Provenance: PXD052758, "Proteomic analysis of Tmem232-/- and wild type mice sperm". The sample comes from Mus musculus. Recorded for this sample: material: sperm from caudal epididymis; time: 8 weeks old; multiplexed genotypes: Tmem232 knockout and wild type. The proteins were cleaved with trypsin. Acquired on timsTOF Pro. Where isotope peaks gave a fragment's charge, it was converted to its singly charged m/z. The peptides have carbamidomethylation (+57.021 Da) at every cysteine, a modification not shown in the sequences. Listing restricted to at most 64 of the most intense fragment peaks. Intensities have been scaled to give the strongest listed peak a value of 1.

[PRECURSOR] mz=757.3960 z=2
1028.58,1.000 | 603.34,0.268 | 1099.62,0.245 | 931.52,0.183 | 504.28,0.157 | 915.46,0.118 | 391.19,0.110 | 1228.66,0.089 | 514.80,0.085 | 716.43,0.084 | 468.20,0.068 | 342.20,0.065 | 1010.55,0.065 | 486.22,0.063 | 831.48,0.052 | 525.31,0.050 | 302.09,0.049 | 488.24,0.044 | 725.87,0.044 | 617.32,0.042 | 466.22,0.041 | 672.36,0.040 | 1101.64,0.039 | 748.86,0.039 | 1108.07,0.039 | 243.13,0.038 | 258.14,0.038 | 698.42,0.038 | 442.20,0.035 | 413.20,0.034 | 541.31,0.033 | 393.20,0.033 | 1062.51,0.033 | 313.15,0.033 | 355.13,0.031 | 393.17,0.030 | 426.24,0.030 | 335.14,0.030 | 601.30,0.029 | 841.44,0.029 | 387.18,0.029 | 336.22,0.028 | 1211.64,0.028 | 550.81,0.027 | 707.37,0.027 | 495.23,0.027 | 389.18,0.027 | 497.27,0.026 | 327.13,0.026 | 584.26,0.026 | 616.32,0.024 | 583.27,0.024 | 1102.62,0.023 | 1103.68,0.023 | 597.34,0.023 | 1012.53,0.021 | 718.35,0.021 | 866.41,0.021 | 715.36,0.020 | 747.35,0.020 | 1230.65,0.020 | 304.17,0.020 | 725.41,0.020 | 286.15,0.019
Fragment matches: y2 +ER = 304.17 | y3 +S = 391.19 | y4 +I = 504.28 | y5 +V = 603.34 | y6 +L = 716.43 | y8 +TN = 931.52 | y9 +P = 1028.58 | y9++ = 514.80 | y10 +A = 1099.62 | y11 +E = 1228.66 | b5 = 486.22 | b6 +P = 583.27 | y2-H2O = 286.15 | y6-H2O = 698.42 | y9-H2O = 1010.55 | y10-H2O++ = 541.31 | y11-NH3 = 1211.64 | b5-H2O = 468.20 | a3 = 258.14 | LE internal = 243.13 | PTN internal = 313.15 | PTNL internal = 426.24 | PTNLV internal = 525.31
Call: GDLEAPTNLVISER, 0.99
Modified residues: none; Chemical formula: C64H108N18O24; Calculated mass: 1512.7784 Da; Precursor error: -0.6 ppm; Bonds covered: 9 of 13; Protein match: Collagen alpha-1(XII) chain (Col12a1, Q60847); Residues: 1383-1396; Measured neutral mass: 1512.777 Da; Order taken from the database: G1-L3, T7-N8, E13-R14